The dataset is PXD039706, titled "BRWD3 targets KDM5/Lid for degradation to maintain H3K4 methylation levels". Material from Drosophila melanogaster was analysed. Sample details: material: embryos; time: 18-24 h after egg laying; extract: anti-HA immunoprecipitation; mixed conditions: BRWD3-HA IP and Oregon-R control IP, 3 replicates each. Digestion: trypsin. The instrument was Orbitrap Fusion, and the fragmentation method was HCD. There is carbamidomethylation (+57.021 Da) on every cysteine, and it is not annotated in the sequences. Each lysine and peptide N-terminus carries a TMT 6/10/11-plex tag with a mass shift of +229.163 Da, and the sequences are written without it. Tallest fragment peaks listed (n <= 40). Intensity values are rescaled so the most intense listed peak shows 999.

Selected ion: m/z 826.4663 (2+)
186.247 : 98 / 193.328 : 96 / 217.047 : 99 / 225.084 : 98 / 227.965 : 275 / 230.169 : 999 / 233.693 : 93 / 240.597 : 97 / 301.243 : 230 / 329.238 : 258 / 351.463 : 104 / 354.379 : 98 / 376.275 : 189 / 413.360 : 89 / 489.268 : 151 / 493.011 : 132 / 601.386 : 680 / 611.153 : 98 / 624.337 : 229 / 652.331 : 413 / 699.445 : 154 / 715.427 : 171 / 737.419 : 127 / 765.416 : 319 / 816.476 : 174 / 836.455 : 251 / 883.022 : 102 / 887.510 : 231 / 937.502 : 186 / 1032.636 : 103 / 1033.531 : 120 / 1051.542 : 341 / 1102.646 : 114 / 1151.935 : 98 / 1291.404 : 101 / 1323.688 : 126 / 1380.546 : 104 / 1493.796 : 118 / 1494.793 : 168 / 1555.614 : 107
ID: VCYLATNPQK - 99%
Modified residues: only the fixed ones; Calculated monoisotopic mass: 1650.9169 Da; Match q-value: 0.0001; Order not fixed by the main ion series: P8-Q9
Peaks accounted for: 230.169 = tag ion; 601.386 = y3; 652.331 = b3; 1051.542 = b7; 765.416 = b4; 329.238 = b1; 836.455 = b5; 887.510 = y6; 301.243 = a1; 624.337 = a3; 376.275 = y1; 937.502 = b6; 816.476 = y5; 715.427 = y4; 489.268 = b2; 737.419 = a4; 1323.688 = y9; 1033.531 = b7-H2O